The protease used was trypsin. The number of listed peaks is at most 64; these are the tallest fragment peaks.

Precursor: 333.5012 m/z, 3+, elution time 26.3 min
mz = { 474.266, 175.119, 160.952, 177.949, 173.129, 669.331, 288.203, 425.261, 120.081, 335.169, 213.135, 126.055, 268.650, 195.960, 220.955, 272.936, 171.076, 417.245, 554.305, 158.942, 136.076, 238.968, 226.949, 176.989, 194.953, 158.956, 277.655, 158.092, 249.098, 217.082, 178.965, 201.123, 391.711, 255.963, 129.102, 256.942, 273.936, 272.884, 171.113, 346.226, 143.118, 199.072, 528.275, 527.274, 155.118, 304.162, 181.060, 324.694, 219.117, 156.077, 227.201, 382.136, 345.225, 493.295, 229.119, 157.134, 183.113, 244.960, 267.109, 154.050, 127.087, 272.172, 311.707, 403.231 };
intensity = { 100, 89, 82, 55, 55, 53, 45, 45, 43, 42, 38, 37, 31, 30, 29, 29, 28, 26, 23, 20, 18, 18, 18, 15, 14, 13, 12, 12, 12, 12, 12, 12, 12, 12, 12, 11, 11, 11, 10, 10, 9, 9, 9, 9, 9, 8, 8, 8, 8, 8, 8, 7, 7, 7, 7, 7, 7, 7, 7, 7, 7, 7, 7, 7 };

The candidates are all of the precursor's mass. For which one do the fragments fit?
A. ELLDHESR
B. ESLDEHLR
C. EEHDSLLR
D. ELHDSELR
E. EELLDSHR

ESLDEHLR, candidate B. Series b and y, matched ions: 1 for A, 10 for B, 2 for C, 3 for D and 1 for E.

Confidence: confident, 99%
Peak identities: 175.119 [y1], 669.331 [y5], 288.203 [y2], 425.261 [y3], 335.169 [y5²⁺], 213.135 [y3²⁺], 268.650 [y4-H2O²⁺], 554.305 [y4], 277.655 [y4²⁺], 158.092 [y1-NH3], 217.082 [b2], 391.711 [y6²⁺], 199.072 [b2-H2O], 382.136 [internal-DEH]